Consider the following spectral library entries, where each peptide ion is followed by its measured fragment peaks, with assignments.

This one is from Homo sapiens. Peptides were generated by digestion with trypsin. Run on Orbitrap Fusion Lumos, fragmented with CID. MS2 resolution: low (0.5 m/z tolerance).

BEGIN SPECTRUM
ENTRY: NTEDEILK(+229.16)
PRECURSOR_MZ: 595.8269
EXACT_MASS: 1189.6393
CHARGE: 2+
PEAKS
* 489.3;100 y2
* 376.2;95 y1
* 586.9;43 p-H2O^2
* 702.2;42 b6
* 815.3;27 b7
* 684.2;24 b6-H2O
* 618.4;22
* 798.3;21 b7-NH3
* 602.4;21 y3
* 490.3;16 y2+i
* 797.4;15 b7-H2O
* 573.1;13
* 685.2;12 b6-H2O+i
* 578.3;12
* 731.4;12 y4
* 846.5;11 y5
* 975.5;10 y6
* 703.2;9 b6+i
* 377.1;9 y1+i
* 460.2;8 b4
* 844.4;8
* 571.1;8
* 816.2;7 b7+i
* 216.1;6 b2
* 585.3;6 y3-NH3
* 488.3;6
* 799.3;6 b7-NH3+i
* 606.3;5
* 715.3;5
* 556.3;5
* 674.2;5
* 573.8;5
* 453.2;5
* 1033.5;5
* 577.6;5
* 561.3;5
* 563.1;5
* 686.2;5
* 579.1;5
* 1035.6;5
* 574.5;4
* 847.4;4 y5+i
* 564.0;4
* 230.1;4
* 605.0;4
* 587.7;4
* 477.2;4
* 848.3;4
* 347.2;4
* 476.3;4
* 714.4;4 y4-NH3
* 945.4;4
* 589.1;4 b5
* 530.1;4
* 375.4;4
* 569.1;3
* 780.2;3
* 343.3;3
* 667.2;3
* 572.1;3
* 545.1;3
* 843.4;3
* 666.3;3
* 1034.5;3
* 634.2;3
* 456.3;3
* 603.4;3 y3+i
* 479.5;3
* 787.2;3
* 977.4;3
* 961.5;3
* 619.4;3
* 633.4;3
* 537.1;3
* 527.7;3
* 555.2;2
* 998.5;2
* 427.8;2
* 415.0;2
* 734.3;2
* 520.1;2
* 505.2;2
* 559.5;2
* 244.1;2
* 1032.5;2
* 446.2;2
* 583.9;2
* 357.9;2
* 516.3;2
* 557.4;2
* 487.5;2
* 437.2;2
* 1016.5;2
* 944.4;2
* 348.1;2
* 478.1;2
* 504.0;2
* 485.5;2
* 503.1;2
* 534.3;2
END SPECTRUM
Est. probability: 0.99

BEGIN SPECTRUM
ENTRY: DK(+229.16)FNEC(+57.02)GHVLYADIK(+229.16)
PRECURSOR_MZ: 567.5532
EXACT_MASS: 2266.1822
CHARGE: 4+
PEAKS
* 890.2;100 b13^2
* 376.2;83 y1
* 631.7;74 b14^3
* 593.9;59 b13^3
* 891.0;43
* 555.6;33 b12^3
* 377.2;20 y1+i
* 797.1;19 b11^2
* 832.6;18 b12^2
* 715.5;16 b10^2
* 489.4;15 y2
* 604.3;14 y3
* 531.7;12 b7-H2O^2 or b11^3
* 833.4;11
* 622.4;10
* 797.9;8
* 549.9;8
* 558.9;8
* 245.3;7
* 605.3;5 y3+i
* 716.4;5
* 302.7;4
* 625.9;4
* 881.8;4
* 432.6;4
* 539.4;4
* 538.4;4
* 490.4;3 y2+i
* 473.4;3 b2
* 607.2;3
* 526.3;3
* 375.2;3
* 478.8;3
* 552.5;3
* 599.1;3
* 522.6;3
* 338.3;3
* 378.2;3
* 707.4;3
* 586.5;3
* 419.7;3
* 477.3;2
* 675.4;2 y4
* 532.4;2
* 623.3;2
* 561.8;2
* 350.0;2
* 587.6;2
* 608.2;2
* 512.3;2
* 588.3;2
* 201.1;2
* 616.3;2
* 767.7;2
* 544.5;2
* 658.6;2
* 472.0;2
* 703.6;2
* 542.6;2
* 534.3;2
* 410.7;2
* 420.4;2
* 546.7;1
* 523.5;1
* 556.7;1
* 540.4;1
* 229.0;1
* 595.3;1
* 506.3;1
* 620.4;1
* 230.1;1
* 588.9;1
* 582.5;1
* 553.4;1
* 824.6;1
* 609.1;1
* 882.5;1
* 657.4;1
* 746.5;1
* 329.3;1
* 474.2;1 b2+i
* 676.5;1 y4+i
* 659.4;1
* 708.4;1
* 543.5;1
* 719.4;1
* 788.6;1
END SPECTRUM
Est. probability: 0.99

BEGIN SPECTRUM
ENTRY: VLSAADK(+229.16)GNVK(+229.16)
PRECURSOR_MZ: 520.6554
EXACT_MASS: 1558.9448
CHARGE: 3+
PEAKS
* 376.2;100 y1
* 674.5;97 y9^2
* 514.7;81 p-H2O^3
* 450.0;66 y9^3
* 592.8;56 b10^2
* 560.0;54 y6^2
* 505.1;48
* 646.3;44 y4
* 595.5;38 y7^2
* 509.1;37
* 475.3;33 y2
* 584.4;33
* 502.5;31 y5^2
* 457.7;30 b7^2
* 649.8;27
* 702.5;27
* 283.0;27
* 448.8;25
* 487.6;24
* 543.3;23 b9^2
* 281.1;23
* 534.9;21
* 486.4;19 b8^2
* 701.6;16
* 511.8;16
* 629.2;16
* 282.1;16
* 477.4;15
* 503.4;15
* 420.9;15
* 631.0;14 y8^2
* 382.6;14
* 444.4;14
* 489.5;14
* 589.3;13 y3
* 377.3;13 y1+i
* 476.3;12 y2+i
* 715.0;12
* 463.4;12
* 499.5;12
* 647.4;11 y4+i
* 213.1;11 b2
* 583.6;11
* 558.0;11
* 665.5;10
* 557.2;10 b6
* 442.3;10 b5
* 473.4;9
* 693.1;9
* 423.0;9
* 373.6;9
* 505.8;8
* 507.0;8
* 443.6;8
* 578.8;8
* 478.2;8
* 417.0;7
* 508.2;7
* 780.4;6
* 494.4;6
* 497.8;6
* 649.2;6
* 636.3;6
* 353.1;6
* 616.4;6
* 790.4;6
* 527.5;6
* 484.9;6
* 428.5;6
* 230.1;6
* 666.4;6
* 579.8;5
* 575.3;5
* 392.4;5
* 300.1;5 b3
* 561.1;5
* 185.2;5
* 602.0;5
* 675.5;5
* 471.1;5
* 447.5;5
* 424.2;5
* 593.7;5
* 551.1;4
* 474.2;4
* 523.3;4
* 544.3;4
* 716.3;4
* 703.7;4
* 587.2;4
* 391.3;4
* 515.6;4
* 372.4;4
* 343.0;4
* 510.9;4
* 622.4;4
* 472.5;4
* 638.3;4
* 299.1;4
* 526.4;4
END SPECTRUM
Est. probability: 0.99